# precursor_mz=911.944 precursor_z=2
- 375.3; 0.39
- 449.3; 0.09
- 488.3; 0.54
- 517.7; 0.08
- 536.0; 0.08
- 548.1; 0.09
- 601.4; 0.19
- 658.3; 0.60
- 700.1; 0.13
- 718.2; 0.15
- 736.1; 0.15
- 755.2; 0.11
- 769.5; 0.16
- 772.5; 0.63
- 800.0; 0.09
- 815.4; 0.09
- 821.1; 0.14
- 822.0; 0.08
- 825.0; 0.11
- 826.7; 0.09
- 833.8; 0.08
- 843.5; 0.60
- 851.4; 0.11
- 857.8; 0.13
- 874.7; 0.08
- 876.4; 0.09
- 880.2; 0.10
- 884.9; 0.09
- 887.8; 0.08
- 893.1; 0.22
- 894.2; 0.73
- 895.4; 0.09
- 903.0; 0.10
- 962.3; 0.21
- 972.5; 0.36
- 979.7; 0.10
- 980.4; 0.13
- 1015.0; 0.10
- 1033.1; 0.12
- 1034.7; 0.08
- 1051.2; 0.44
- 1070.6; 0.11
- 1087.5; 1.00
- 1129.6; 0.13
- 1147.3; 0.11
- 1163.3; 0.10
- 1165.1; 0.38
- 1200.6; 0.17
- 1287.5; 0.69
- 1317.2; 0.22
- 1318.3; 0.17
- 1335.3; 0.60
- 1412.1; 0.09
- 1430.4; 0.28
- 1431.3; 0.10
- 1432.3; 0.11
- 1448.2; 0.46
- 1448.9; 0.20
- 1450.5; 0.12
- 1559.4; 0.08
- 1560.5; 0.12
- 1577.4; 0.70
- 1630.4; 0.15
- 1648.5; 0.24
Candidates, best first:
1. GVESYSLDEANGLLEAR	99%
Calculated mass: 1821.8745 Da; Explained intensity: 54%; Observed mass: 1821.873 Da; Order not fixed by the main ion series: G1-V2, E15-R17
Explained peaks:
y3 375.3
y4 488.3
y5 601.4
y6 658.3
y7 772.5
y8 843.5
y9 972.5
y10 1087.5
y11 1200.6
y12 1287.5
y13 1450.5
y14^2 769.5
y15^2 833.8
b5 536.0
b7 736.1
b8 851.4
b9 980.4
b10 1051.2
b13 1335.3
y16-H2O^2 874.7
b7-H2O 718.2
b9-H2O 962.3
b11-H2O 1147.3
b15-H2O 1559.4
precursor-H2O^2 903.0

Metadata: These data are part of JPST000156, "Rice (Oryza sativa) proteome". This one is from Oryza sativa. Experimental condition: material: undifferentiated cultured cells; extract: tryptic digest; fraction: SCX fraction 2. Proteins were subjected to digestion with trypsin. The mass spectrometer used for acquisition was LTQ Orbitrap. MS2 resolution: low (0.5 m/z tolerance).